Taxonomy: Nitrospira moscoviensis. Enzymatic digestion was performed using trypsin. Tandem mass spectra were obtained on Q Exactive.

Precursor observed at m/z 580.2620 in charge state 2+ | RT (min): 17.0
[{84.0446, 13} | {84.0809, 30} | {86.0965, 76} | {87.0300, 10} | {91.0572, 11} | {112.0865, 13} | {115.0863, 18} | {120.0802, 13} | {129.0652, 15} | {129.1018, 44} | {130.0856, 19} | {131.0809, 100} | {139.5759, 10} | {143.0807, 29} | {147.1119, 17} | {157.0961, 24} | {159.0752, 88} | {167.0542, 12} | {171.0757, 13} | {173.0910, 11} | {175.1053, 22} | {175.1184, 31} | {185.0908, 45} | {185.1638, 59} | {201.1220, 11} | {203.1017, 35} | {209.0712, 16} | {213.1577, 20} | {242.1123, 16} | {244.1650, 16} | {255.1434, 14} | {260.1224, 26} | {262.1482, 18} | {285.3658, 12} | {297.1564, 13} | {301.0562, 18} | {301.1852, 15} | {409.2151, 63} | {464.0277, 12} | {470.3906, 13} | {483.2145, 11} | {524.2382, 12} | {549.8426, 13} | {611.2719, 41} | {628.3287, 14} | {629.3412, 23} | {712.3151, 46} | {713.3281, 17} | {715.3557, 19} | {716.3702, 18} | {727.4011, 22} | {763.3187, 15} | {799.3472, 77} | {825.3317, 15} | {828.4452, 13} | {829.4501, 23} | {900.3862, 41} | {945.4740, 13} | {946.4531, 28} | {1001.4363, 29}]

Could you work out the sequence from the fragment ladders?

For precursor m/z 580.2620 and charge 2+: neutral mass 1158.509 Da.

y series from the C-terminal end, starting value H2O + H+ (19.018):
y1 175.1184: +156.1006 = R
y2 262.1482: +87.0298 = S
y3 409.2151: +147.0669 = F
y4 524.2382: +115.0231 = D
y5 611.2719: +87.0337 = S
y6 712.3151: +101.0432 = T
y7 799.3472: +87.0321 = S
y8 900.3862: +101.0390 = T
y9 1001.4363: +101.0501 = T
Whole peptide (MH+) minus the last y ion: 158.08 = tentatively A + S, or G + T, order unknown

Start at 1.007 (a proton) and follow the b series from the N-terminus:
b2 159.0752: +158.0679 = tentatively A + S, or G + T, order unknown
b3 260.1224: +101.0472 = T

What the steps support is <158.0679>TTSTSDFSR; they leave the rest open.

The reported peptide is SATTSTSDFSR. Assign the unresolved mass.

Gap 158.0679 -> SA (158.069)
Calculated mass 1158.515 Da; observed 1158.509 Da.

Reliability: 0.99
Explained peaks:
112.09: Imm-R-NH3
120.08: Imm-F
131.08: a2
159.08: b2
175.12: y1
242.11: b3-H2O
260.12: b3
262.15: y2
409.22: y3
524.24: y4
611.27: y5
712.32: y6
799.35: y7
900.39: y8
1001.44: y9